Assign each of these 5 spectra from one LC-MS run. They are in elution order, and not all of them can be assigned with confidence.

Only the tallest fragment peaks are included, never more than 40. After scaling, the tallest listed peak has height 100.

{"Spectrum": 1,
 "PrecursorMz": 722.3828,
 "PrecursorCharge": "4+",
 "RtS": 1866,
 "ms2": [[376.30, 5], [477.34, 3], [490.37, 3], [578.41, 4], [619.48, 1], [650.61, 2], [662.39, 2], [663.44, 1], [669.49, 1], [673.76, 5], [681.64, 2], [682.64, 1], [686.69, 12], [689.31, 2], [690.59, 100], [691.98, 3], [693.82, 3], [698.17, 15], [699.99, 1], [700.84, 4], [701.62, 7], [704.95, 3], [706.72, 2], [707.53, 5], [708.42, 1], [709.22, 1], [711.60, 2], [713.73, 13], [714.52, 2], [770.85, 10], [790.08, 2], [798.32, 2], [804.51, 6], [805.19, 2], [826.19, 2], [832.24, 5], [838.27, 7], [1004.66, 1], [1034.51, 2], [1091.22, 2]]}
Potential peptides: unassigned

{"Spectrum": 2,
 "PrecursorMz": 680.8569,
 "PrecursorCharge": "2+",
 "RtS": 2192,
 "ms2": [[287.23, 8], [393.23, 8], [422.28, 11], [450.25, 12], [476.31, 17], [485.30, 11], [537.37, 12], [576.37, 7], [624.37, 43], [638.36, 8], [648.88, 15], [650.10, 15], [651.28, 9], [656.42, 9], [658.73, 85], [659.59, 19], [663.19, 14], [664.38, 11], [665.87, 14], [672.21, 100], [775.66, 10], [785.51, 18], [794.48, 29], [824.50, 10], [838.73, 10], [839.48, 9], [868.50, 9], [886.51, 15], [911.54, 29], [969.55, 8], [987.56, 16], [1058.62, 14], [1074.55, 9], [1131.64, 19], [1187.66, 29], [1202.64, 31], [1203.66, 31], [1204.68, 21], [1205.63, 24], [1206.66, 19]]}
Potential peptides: no confident match

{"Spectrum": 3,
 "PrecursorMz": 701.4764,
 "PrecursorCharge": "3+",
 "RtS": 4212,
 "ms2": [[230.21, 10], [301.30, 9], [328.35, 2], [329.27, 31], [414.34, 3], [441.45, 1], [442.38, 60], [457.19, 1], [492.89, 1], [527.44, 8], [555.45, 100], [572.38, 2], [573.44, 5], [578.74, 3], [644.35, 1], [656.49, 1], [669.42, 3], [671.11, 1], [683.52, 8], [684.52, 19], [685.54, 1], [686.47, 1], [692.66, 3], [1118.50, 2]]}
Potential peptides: unknown

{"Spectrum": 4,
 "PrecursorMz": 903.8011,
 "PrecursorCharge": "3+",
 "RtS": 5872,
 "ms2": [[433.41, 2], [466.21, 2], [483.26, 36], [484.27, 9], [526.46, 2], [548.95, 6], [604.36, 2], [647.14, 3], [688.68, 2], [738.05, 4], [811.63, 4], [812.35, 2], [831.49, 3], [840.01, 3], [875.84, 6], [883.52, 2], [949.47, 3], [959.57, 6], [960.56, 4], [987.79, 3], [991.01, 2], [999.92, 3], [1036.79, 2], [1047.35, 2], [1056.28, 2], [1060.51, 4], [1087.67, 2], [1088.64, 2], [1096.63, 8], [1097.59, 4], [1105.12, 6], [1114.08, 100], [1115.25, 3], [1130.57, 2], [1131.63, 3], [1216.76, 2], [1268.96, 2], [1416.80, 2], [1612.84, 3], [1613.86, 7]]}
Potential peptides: no reliable match

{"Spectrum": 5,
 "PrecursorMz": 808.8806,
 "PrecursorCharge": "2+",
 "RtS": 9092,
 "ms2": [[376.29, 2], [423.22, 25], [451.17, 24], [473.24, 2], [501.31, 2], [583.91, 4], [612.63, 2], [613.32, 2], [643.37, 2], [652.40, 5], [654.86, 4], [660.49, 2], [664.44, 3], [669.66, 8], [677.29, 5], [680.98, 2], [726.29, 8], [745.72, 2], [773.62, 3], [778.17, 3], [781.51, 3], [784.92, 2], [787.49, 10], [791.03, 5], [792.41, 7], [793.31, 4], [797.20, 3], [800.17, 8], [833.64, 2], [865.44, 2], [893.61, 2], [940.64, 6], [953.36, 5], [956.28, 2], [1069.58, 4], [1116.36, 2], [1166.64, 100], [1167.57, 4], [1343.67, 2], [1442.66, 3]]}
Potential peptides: not identified

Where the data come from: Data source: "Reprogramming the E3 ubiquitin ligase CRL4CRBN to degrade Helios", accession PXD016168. Organism(s): Homo sapiens. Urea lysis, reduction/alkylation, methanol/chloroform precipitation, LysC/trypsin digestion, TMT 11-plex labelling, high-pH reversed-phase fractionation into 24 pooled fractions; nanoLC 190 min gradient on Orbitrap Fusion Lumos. Peptides were produced with trypsin as the protease. The instrument in this experiment was Orbitrap Fusion Lumos; ions were fragmented by CID. MS2 resolution: low (0.5 m/z tolerance).